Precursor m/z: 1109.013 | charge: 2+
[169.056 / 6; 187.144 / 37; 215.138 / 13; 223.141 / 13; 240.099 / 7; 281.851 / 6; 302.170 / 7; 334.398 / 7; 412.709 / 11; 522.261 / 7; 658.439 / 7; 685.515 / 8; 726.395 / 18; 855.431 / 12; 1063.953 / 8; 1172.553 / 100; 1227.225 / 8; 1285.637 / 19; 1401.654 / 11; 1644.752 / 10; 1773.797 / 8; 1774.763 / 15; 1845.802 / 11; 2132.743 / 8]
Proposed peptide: TLSAAEDEDIWMELQYFR
Probability correct: 90%
Calculated mass: 2216.0096 Da; Protein: DUF1428 domain-containing protein (NVIE_014490, A0A060HK66); Location: 75-92; Observed mass: 2216.011 Da
Assigned peaks:
187.144,a2
215.138,b2
302.170,b3
726.395,y5
855.431,y6
1172.553,y8
1285.637,y9
1644.752,y12
1773.797,y13

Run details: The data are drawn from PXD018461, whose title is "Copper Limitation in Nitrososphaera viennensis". Origin (species): Nitrososphaera viennensis EN76. The sample: strain: EN76; material: cells; treatment: copper limitation (TETA chelator); time: 13 days; extract: TRIzol protein extract. The protein sample was treated with trypsin for digestion. Spectra were acquired on Q Exactive Plus. Fragment peaks have been charge-reduced to 1+ wherever their charge could be determined.